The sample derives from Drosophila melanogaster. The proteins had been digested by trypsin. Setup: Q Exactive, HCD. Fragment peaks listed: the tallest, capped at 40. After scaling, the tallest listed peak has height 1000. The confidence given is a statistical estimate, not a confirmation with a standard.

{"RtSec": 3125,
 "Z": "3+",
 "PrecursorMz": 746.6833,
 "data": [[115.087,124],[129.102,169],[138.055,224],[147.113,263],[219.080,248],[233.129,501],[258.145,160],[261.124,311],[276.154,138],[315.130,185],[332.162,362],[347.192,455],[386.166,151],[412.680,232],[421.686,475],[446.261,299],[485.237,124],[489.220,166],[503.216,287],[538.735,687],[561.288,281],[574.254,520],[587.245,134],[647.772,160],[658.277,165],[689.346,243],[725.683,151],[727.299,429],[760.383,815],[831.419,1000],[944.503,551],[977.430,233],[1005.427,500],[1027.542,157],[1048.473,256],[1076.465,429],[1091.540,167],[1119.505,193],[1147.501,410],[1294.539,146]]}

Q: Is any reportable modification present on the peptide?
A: Yes, specifically oxidation on M12.

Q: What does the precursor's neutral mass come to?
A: 2237.028 Da, i.e. (m/z − 1.00728) × 3.

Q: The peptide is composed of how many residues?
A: It contains 21 residues.

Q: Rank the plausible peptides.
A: ADRDEASPYAAM(+15.99)LAAQDVAEK
Reliability: very strong

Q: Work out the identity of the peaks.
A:
y1-18: 129.102
y1: 147.113
AM(+15.99) internal: 219.080
PY-28 internal: 233.129
y2-18: 258.145
PY internal: 261.124
y2: 276.154
AQD internal: 315.130
PYA internal: 332.162
y3: 347.192
AAQD internal: 386.166
b8-18^2: 412.680
b8^2: 421.686
y4: 446.261
b9^2: 503.216
b10^2: 538.735
y5: 561.288
b11^2: 574.254
b5: 587.245
b12^2: 647.772
b6: 658.277
y6: 689.346
b7-18: 727.299
y7: 760.383
y8: 831.419
y9: 944.503
a9: 977.430
b9: 1005.427
y10-64: 1027.542
a10: 1048.473
b10: 1076.465
y10: 1091.540
a11: 1119.505
b11: 1147.501
b12: 1294.539